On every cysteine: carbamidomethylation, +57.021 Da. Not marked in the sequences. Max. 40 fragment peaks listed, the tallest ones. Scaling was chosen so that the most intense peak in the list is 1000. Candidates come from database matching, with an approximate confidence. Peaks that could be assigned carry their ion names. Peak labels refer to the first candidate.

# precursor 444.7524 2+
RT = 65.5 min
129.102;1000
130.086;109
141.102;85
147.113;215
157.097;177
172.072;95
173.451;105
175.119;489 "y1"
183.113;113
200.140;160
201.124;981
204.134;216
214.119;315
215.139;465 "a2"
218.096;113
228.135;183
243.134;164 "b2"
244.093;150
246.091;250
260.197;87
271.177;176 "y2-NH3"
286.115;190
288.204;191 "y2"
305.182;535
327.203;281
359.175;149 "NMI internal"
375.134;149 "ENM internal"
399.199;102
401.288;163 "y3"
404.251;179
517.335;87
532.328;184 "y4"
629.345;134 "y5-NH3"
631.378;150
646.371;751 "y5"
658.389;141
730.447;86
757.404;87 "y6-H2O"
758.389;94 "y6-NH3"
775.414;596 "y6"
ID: IENMILR
Chance of being right: 99%
Runners-up: none in contention
Monoisotopic mass: 887.4899 Da
Intensity explained: 38%
Bond coverage: 6 of 6
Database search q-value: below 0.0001
Protein: Tex-like protein N-terminal domain protein (HMPREF0397_1448, D5RE13)
Residues: 248-254
Neutral mass: 887.490 Da
Order taken from the database: none
Looks chimeric with: GVVNLVTGK [z=2] - y1 147.11, b2 157.10, y2 204.13, y3 305.18, y4 404.25, y5 517.34, y6 631.38, y7 730.45

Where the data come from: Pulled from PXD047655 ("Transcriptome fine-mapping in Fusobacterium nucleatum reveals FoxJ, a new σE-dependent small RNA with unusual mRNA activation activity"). Taxonomy: Fusobacterium nucleatum subsp. nucleatum ATCC 23726. Experimental condition: strain: ATCC 23726; material: cells; genome: NZ_CP028109.1. Digestion was done with trypsin. For these measurements the instrument was Orbitrap Fusion and fragmentation was done by HCD.